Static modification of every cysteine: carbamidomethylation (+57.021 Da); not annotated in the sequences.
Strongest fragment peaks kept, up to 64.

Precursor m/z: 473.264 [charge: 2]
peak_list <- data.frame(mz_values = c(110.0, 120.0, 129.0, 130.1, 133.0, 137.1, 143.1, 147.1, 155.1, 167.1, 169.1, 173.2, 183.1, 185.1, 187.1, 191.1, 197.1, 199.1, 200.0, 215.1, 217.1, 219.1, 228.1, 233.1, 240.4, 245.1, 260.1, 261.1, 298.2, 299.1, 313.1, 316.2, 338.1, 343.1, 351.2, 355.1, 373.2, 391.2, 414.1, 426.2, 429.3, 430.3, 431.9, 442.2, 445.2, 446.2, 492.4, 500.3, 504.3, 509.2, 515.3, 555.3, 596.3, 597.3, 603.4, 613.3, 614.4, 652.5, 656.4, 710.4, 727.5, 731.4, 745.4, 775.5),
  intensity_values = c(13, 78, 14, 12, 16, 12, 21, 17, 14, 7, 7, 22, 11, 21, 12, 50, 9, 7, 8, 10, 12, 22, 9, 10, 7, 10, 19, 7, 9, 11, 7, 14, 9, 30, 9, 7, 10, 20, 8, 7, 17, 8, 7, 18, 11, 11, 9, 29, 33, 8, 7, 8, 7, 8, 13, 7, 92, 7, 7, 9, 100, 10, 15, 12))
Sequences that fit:
1. AFLNAIMR(+10): confident, 99%
Elemental formula: C36[13C]6H70N8[15N]4O10S
Monoisotopic mass: 944.5141 Da
Share of listed intensity explained: 45%
Bonds covered: 6 of 7
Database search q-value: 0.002
Neutral mass: 944.513 Da
Annotated peaks: imm. F (120.0); y1-H2O (167.1); y1 (185.1); a2 (191.1); b2 (219.1); y2-NH3 (299.1); y2 (316.2); y3 (429.3); y4 (500.3); y5-H2O (596.3); y5-NH3 (597.3); b6-NH3 (613.3); y5 (614.4); y6-NH3 (710.4); y6 (727.5)

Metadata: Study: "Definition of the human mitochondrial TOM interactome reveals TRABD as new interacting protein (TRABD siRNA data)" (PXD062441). Species sampled: Homo sapiens. Sample details: strain: HEK293 Flp-In T-REx; material: whole cell lysate; medium: SILAC DMEM high glucose with 10% dialyzed FBS; time: 72 h after siRNA transfection; silac mix: TRABD siRNA versus non-targeting siRNA. Digestion of the proteins employed trypsin. Fragmentation: HCD; instrument: Orbitrap Ascend. MS2 resolution: low (0.5 m/z tolerance).